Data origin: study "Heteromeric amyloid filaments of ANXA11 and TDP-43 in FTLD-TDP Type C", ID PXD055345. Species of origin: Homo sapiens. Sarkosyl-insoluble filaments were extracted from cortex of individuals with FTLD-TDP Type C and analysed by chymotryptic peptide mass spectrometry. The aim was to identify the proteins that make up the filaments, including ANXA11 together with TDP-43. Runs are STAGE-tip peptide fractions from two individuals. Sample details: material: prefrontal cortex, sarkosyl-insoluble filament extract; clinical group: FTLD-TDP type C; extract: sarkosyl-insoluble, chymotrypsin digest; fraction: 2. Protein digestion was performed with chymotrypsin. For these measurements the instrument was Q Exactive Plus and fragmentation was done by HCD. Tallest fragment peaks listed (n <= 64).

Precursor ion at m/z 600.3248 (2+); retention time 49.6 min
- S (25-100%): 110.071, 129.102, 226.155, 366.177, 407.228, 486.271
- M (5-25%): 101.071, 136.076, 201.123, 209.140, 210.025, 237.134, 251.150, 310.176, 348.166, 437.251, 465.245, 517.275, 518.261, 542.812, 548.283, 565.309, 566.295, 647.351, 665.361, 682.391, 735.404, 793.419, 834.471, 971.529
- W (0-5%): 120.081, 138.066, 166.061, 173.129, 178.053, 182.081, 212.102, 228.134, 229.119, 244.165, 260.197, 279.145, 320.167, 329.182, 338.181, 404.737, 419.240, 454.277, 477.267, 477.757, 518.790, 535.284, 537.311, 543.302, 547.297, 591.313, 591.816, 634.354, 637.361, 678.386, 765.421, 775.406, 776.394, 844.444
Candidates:
#1 DIHVTVQPKY 99%
Mods: none; Monoisotopic mass: 1198.6346 Da; Matched intensity: 81%; Bonds covered: 9 of 9; Protein's organism: Homo sapiens; Precursor neutral mass: 1198.635 Da; Residues the ladder does not order: none
Labelled peaks: 182.081 is y1 | 310.176 is y2 | 407.228 is y3 | 535.284 is y4 | 634.354 is y5 | 735.404 is y6 | 834.471 is y7 | 971.529 is y8 | 486.271 is y8^2+ | 542.812 is y9^2+ | 229.119 is b2 | 366.177 is b3 | 465.245 is b4 | 566.295 is b5 | 665.361 is b6 | 793.419 is b7 | 517.275 is y4-H2O | 518.261 is y4-NH3 | 477.267 is y8-H2O^2+ | 477.757 is y8-NH3^2+ | 348.166 is b3-H2O | 548.283 is b5-H2O | 647.351 is b6-H2O | 775.406 is b7-H2O | 776.394 is b7-NH3 | 201.123 is a2 | 338.181 is a3 | 437.251 is a4 | 765.421 is a7 | 591.313 is precursor-H2O^2+ | 591.816 is precursor-NH3^2+ | 209.140 is internal HV-CO | 226.155 is internal PK | 228.134 is internal VQ | 237.134 is internal HV | 251.150 is internal IH | 329.182 is internal TVQ | 101.071 is imm. Q | 110.071 is imm. H | 136.076 is imm. Y